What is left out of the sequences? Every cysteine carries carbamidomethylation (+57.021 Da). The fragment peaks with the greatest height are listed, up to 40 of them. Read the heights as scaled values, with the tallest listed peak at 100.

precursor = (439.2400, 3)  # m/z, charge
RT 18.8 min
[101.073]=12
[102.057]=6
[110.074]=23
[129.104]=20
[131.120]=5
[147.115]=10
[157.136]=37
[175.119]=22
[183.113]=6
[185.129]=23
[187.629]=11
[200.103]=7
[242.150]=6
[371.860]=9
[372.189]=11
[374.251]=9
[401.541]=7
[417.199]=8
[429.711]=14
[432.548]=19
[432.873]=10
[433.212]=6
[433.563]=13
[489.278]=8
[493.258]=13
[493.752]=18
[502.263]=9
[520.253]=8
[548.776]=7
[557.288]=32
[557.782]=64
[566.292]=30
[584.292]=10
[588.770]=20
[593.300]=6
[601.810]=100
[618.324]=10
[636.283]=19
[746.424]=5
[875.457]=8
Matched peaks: y1 = 175.119; y3 = 374.251; y3 2+ = 187.629; y4 = 489.278; y5 = 618.324; y6 = 746.424; y7 = 875.457; y8 2+ = 502.263; y9 2+ = 566.292; y10 2+ = 601.810; y10 3+ = 401.541; b2 = 185.129; y8-H2O 2+ = 493.258; y8-NH3 2+ = 493.752; y9-H2O 2+ = 557.288; y9-NH3 2+ = 557.782; y10-NH3 2+ = 593.300; a2 = 157.136; parent-NH3 3+ = 433.563; internal AQ = 200.103
Peptide matches:
1) LAQQEKEDAKR | 99%
Modifications: none | Explained intensity: 66% | Cleavages seen: 9 of 10 | Protein match: DNA excision repair protein ERCC-5 (ERCC5, P28715) | Location: 999-1009 | Organism: Homo sapiens

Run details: Sample organism: Homo sapiens. Sample details: material: glioblastoma cell line cells. Fragment ions were generated by HCD.